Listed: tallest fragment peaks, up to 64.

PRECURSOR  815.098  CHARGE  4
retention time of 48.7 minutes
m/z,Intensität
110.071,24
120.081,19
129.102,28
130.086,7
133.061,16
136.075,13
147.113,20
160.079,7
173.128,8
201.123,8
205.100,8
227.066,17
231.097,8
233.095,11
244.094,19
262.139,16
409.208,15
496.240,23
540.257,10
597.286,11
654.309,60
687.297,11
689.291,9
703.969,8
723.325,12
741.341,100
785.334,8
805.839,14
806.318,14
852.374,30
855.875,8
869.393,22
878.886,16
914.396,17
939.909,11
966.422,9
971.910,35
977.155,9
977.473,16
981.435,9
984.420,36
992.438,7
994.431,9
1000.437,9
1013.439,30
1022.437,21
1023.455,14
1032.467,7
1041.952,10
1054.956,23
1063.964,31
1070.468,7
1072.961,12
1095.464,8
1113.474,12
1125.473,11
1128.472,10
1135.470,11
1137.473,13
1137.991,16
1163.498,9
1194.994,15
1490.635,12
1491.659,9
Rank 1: MTVAHM[Oxidation]WFDNQIHEADTTEDQSGTSFDK
Assignment confidence: very high, 98%
Theoretical neutral mass: 3256.3714 Da | Explained intensity: 73% | Backbone bonds with an ion: 19 of 27 | Precursor neutral mass: 3256.363 Da | Residues whose order the peaks leave open: M1-T2, V3-H5, W7-D9, N10-Q11, I12-E14
Matched peaks: H immonium (110.071), F immonium (120.081), y1-H2O (129.102), y1-NH3 (130.086), y1 (147.113), internal TV-CO (173.128), internal TV (201.123), a2 (205.100), internal TE (231.097), b2 (233.095), internal DQ (244.094), y2 (262.139), y3 (409.208), y4 (496.240), b5 (540.257), y5 (597.286), y6 (654.309), b6 (687.297), b11 2+ (689.291), y7-H2O (723.325), y7 (741.341), b13-NH3 2+ (805.839), y8-NH3 (852.374), y8 (869.393), b14 2+ (878.886), b15 2+ (914.396), y9-H2O (966.422), b16 2+ (971.910), y9 (984.420), b17-H2O 2+ (1013.439), b17 2+ (1022.437), b18-H2O 2+ (1063.964), b18 2+ (1072.961), y10-H2O (1095.464), y10 (1113.474), b19-H2O 2+ (1128.472), b9 (1135.470), b19 2+ (1137.473), b20 2+ (1194.994)

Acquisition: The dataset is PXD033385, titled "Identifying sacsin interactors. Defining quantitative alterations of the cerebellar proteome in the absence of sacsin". Species listed for the study: Homo sapiens and Mus musculus. Experimental condition: strain: C57BL/6; material: cerebellum; genotype: wild type; extract: whole tissue lysate (8 M urea); method: Orbitrap Exploris 480. Cleaved with trypsin. Fragmentation: HCD.